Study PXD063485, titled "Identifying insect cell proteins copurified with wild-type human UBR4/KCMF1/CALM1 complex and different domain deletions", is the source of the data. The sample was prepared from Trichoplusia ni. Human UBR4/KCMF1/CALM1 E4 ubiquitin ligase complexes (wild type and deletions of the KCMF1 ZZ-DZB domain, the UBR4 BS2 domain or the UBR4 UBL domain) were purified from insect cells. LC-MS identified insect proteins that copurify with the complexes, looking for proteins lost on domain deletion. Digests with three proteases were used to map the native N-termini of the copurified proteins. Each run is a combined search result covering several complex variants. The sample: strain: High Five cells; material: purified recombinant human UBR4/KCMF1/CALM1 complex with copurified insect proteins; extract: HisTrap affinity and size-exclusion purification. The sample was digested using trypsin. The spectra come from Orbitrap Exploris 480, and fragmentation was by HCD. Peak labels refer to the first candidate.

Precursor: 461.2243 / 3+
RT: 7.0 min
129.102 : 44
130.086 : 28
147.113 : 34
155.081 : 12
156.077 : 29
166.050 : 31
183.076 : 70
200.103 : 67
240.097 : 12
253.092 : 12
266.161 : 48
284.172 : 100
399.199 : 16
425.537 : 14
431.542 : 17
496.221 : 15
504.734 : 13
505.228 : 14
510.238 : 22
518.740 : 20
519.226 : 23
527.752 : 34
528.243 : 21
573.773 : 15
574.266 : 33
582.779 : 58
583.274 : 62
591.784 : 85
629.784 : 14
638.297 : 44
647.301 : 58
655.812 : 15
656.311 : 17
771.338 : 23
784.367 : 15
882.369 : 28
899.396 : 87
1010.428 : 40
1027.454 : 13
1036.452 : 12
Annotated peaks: {"y1": 147.113, "y2": 284.172, "y3": 399.199, "y4": 528.243, "y8^2": 527.752, "y9^2": 591.784, "y10^2": 655.812, "b2": 200.103, "y1-18": 129.102, "y1-17": 130.086, "y2-18": 266.161, "y5-18": 638.297, "y9-18^2": 582.779, "y9-17^2": 583.274, "y10-17^2": 647.301, "b2-17": 183.076, "int DH": 253.092, "y10^2 13C": 656.311}
Best candidate: AQQNRQQEDHK, 99%
Modified residues: none
Error: +1.2 ppm
Share of listed intensity explained: 62%
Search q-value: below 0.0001
Source protein: Protein PRRC2C-like (LOC113493000, A0A7E5VE28)
Protein positions: 609-619
Residues whose order the peaks leave open: N4-Q7